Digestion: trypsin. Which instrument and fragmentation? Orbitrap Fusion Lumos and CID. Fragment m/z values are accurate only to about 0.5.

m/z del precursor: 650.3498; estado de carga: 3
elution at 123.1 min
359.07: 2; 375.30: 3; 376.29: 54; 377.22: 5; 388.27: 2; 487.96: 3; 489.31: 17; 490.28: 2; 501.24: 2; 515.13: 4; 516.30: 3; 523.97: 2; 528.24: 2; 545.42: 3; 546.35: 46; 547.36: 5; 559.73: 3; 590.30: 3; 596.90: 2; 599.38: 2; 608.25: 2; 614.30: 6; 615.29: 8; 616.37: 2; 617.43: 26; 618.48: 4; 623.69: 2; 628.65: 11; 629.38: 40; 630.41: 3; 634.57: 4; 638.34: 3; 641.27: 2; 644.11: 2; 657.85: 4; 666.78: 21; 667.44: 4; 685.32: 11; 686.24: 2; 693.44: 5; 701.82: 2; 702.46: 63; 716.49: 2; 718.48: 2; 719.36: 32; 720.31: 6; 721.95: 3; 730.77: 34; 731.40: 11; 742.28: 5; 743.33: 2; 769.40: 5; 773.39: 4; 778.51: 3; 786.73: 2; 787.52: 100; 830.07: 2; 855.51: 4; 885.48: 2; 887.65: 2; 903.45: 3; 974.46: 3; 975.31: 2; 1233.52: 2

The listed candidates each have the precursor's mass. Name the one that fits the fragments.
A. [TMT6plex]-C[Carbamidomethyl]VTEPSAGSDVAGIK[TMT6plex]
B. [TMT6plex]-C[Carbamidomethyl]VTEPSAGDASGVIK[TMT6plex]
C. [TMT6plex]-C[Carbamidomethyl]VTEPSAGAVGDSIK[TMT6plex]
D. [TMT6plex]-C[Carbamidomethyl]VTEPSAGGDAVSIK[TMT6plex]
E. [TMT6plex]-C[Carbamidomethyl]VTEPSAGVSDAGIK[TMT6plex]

Candidate A: [TMT6plex]-C[Carbamidomethyl]VTEPSAGSDVAGIK[TMT6plex]. For the b and y ions, the match counts are 14 for A, 10 for B, 10 for C, 10 for D and 12 for E.

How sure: 0.99
Peaks accounted for: y(1) = 376.29 | y(3) = 546.35 | y(4) = 617.43 | y(5) = 716.49 | b(3) = 590.30 | b(4) = 719.36 | b(6) = 903.45 | b(7) = 974.46 | b(9)^2 = 559.73 | b(10) = 1233.52 | b(11)^2 = 666.78 | b(12)^2 = 702.46 | b(14)^2 = 787.52 | b(10)-18^2 = 608.25 | b(11)-18^2 = 657.85 | b(2) or y(2) = 489.31 | b(13)^2 or y(13)^2 = 730.77 | y(1)+i = 377.22 | y(3)+i = 547.36 | y(4)+i = 618.48 | b(4)+i = 720.31